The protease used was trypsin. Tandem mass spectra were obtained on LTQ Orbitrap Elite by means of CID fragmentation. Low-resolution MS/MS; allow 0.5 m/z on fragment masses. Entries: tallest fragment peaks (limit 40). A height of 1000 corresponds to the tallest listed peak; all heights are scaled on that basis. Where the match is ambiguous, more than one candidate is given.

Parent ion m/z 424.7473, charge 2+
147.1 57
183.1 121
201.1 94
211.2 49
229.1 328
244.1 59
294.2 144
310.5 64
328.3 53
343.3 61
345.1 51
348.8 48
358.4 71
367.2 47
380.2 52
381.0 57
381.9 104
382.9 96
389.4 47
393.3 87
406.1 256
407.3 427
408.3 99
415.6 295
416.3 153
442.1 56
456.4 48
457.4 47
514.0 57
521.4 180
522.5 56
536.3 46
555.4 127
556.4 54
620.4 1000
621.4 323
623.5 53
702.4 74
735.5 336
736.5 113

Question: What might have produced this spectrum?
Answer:
* LDVQVFK (confidence 99%)

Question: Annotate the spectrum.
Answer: 147.1 y1 | 201.1 a2 | 211.2 b2-H2O | 229.1 b2 | 294.2 y2 | 328.3 b3 | 393.3 y3 | 415.6 prec-H2O++ | 456.4 b4 | 521.4 y4 | 522.5 y4 13C | 555.4 b5 | 556.4 b5 13C | 620.4 y5 | 621.4 y5 13C | 702.4 b6 | 735.5 y6 | 736.5 y6 13C

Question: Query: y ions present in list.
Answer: y1, y2, y3, y4, y5 and y6.